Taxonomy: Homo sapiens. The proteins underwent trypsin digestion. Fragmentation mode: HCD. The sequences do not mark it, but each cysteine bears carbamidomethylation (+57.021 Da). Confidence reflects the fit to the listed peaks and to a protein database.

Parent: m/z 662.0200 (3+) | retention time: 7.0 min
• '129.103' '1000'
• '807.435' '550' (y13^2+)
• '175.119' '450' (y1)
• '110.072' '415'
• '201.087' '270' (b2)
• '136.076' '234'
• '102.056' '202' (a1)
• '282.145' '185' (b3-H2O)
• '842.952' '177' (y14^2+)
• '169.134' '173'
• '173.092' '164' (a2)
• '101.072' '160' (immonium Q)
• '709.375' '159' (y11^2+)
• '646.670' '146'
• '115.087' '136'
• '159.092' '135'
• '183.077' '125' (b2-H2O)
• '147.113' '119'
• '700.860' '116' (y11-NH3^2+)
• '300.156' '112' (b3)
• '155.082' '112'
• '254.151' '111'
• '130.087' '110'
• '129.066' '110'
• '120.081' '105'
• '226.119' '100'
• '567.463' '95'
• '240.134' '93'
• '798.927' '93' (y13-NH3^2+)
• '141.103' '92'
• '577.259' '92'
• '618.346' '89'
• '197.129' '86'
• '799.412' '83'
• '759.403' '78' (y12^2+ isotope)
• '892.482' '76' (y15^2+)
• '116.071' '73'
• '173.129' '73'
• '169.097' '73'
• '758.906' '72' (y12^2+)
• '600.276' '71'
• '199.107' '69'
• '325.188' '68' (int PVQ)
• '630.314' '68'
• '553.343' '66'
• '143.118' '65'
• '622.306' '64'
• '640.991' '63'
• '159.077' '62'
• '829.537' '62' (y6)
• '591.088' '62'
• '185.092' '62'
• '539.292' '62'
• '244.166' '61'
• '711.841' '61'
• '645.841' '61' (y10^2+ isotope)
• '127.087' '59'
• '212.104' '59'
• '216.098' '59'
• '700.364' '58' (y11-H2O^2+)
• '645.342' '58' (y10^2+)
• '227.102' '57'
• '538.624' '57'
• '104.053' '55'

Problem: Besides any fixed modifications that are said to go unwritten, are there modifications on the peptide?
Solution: None.

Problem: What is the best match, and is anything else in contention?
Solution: EAVAPVQEESDLEKKRR
P(correct): 99%
Runners-up: none found

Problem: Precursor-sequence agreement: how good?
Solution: The calculated m/z equals 662.0201; accordingly, the error equals -0.2 ppm.

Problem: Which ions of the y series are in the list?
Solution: y1, y6, y10, y11, y12, y13, y14 and y15.

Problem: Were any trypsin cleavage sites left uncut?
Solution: After K14, K15 and R16; 3 in total.

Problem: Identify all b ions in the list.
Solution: b2 and b3.